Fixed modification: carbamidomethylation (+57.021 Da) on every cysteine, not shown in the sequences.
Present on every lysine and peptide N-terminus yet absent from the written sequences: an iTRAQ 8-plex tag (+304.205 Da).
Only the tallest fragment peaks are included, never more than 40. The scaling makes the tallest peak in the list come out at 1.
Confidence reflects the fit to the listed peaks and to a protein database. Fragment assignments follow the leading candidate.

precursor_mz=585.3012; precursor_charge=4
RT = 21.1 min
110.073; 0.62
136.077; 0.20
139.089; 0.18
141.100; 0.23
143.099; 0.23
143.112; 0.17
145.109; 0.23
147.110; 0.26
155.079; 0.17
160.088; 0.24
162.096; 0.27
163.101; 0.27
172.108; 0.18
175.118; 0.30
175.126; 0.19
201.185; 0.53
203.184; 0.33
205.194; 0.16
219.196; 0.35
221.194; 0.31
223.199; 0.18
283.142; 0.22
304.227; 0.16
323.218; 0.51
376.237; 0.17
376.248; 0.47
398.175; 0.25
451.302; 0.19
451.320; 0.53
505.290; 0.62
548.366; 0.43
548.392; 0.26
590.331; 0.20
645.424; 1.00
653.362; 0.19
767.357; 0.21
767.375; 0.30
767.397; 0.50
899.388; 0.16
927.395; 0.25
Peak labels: {"110.073": "imm(H)", "136.077": "imm(Y)", "283.142": "int(PGQ)", "323.218": "y3(2+)", "376.248": "b1", "451.320": "y1", "505.290": "b2", "548.366": "y2", "645.424": "y3", "767.397": "b4"}
Candidate peptides:
1. AEFDPGQDTYQHPPK, probability 90%
PTMs: only the fixed ones
Molecular formula: C91[13C]14H156N26[15N]2O32
Intensity explained: 42%
Bonds covered: 6 of 14
Protein match: Aconitate hydratase, mitochondrial (ACO2, A0ABI8ADN6)
Location: 542-556
Species: Felis catus
Order taken from the database: F3-D4, P5-H12

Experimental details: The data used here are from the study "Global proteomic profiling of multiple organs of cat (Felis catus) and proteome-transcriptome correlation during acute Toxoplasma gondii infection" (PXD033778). The biological source of the sample is Felis catus. Experimental condition: time: 7 days post-infection. Digestion protease: trypsin. Spectra from TripleTOF 5600.